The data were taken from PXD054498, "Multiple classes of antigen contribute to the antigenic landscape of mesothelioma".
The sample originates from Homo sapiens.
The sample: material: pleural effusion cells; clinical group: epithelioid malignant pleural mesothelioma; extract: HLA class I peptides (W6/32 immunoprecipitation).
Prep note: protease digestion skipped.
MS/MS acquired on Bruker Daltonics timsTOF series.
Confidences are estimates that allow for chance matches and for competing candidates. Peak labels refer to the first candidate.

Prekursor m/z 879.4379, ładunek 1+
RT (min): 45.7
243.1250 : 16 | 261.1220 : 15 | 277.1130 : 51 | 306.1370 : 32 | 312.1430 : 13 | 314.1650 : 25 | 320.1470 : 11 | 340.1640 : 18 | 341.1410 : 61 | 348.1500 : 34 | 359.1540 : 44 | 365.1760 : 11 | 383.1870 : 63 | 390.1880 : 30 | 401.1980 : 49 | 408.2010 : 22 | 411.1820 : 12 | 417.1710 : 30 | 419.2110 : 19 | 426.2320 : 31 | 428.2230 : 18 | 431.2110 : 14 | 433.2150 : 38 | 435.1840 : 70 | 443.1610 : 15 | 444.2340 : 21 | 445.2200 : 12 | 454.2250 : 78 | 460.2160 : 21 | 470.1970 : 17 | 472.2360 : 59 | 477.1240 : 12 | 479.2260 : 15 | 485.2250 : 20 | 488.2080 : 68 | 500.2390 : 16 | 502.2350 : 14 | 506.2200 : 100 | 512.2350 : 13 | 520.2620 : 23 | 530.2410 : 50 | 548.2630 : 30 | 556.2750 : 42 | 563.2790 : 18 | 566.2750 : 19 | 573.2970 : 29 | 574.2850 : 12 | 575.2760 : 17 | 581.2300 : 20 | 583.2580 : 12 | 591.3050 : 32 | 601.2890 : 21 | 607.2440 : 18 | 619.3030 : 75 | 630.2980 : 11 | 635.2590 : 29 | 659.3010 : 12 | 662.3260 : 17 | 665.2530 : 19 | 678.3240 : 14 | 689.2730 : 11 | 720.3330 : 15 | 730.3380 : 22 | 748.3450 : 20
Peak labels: y3+ (408.20), y5+ (566.28), b3+ (314.17), b4+ (401.20), b5+ (472.24), b6+ (619.30), b7+ (748.35), y5-H2O+ (548.26), b4-H2O+ (383.19), b5-H2O+ (454.23), b6-H2O+ (601.29), b7-H2O+ (730.34), a5+ (444.23), a6+ (591.31), int(SAF) (306.14), int(AFE) (348.15), int(SAFE) (435.18)
ID: AEISAFEL
Confidence: 99%
Molecular formula: C40H62N8O14
Precursor error: -9.0 ppm
Cleavages seen: 5 of 7
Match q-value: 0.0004
From protein: Calpain-2 catalytic subunit (CAPN2, P17655)
Protein's organism: Homo sapiens
Observed mass: 878.431 Da
Order not shown by the fragments: A1-I3